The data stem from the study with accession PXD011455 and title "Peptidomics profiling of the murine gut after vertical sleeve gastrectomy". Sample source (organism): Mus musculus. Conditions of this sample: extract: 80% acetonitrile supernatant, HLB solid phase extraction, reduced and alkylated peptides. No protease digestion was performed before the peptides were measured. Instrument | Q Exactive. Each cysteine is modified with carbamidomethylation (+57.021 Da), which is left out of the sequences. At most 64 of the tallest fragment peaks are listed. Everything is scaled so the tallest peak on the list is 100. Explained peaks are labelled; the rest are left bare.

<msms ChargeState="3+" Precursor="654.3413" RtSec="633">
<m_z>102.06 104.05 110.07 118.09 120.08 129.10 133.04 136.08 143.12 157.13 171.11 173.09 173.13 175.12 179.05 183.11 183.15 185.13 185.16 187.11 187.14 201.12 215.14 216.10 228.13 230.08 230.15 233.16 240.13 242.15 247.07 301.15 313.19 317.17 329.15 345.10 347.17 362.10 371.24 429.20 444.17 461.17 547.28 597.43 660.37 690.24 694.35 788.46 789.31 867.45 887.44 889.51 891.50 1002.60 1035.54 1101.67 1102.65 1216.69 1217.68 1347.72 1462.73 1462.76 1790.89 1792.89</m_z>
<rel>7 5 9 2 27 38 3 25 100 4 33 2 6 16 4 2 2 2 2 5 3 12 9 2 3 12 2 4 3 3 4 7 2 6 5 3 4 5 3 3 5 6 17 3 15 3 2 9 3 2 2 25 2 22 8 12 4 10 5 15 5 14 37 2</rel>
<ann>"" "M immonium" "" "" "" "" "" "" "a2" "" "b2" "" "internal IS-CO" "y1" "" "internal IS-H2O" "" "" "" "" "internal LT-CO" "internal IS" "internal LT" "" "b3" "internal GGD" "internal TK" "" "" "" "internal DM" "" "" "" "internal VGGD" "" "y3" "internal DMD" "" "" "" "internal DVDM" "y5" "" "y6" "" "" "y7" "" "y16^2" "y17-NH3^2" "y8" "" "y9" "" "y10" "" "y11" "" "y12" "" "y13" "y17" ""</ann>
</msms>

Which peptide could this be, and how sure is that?
AVGGDVDMDVLTKISLGDR
Confidence: very strong